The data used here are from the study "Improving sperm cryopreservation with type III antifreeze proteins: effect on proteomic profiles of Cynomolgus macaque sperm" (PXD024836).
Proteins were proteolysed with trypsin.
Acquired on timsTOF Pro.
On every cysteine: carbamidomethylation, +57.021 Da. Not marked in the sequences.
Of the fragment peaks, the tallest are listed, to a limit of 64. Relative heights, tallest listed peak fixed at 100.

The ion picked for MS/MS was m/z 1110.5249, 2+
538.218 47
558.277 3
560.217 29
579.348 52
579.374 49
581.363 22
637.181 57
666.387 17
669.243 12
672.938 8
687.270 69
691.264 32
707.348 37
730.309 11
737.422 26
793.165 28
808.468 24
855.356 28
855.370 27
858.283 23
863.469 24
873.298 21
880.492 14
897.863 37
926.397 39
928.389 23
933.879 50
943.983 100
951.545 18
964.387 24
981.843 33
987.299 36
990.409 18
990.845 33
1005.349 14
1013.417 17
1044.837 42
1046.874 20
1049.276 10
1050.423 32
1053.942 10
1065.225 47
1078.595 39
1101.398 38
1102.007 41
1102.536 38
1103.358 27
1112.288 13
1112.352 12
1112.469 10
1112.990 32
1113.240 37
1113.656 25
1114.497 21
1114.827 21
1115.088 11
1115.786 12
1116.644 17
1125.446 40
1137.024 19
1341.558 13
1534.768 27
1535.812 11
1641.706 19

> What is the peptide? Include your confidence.
MSDPQQPAASEGAAAAASPPPLR
Confidence: confident

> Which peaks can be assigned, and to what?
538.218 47 ?
558.277 3 ?
560.217 29 ?
579.348 52 y5
579.374 49 ?
581.363 22 ?
637.181 57 ?
666.387 17 y6
669.243 12 ?
672.938 8 ?
687.270 69 b6
691.264 32 ?
707.348 37 ?
730.309 11 ?
737.422 26 y7
793.165 28 ?
808.468 24 y8
855.356 28 ?
855.370 27 b8
858.283 23 ?
863.469 24 ?
873.298 21 ?
880.492 14 ?
897.863 37 ?
926.397 39 b9
928.389 23 ?
933.879 50 ?
943.983 100 y20^2
951.545 18 ?
964.387 24 ?
981.843 33 ?
987.299 36 ?
990.409 18 ?
990.845 33 ?
1005.349 14 ?
1013.417 17 b10
1044.837 42 ?
1046.874 20 ?
1049.276 10 ?
1050.423 32 ?
1053.942 10 ?
1065.225 47 ?
1078.595 39 y12
1101.398 38 ?
1102.007 41 precursor-17^2
1102.536 38 ?
1103.358 27 ?
1112.288 13 ?
1112.352 12 ?
1112.469 10 ?
1112.990 32 ?
1113.240 37 ?
1113.656 25 ?
1114.497 21 ?
1114.827 21 ?
1115.088 11 ?
1115.786 12 ?
1116.644 17 ?
1125.446 40 b11-17
1137.024 19 ?
1341.558 13 b14
1534.768 27 ?
1535.812 11 ?
1641.706 19 b18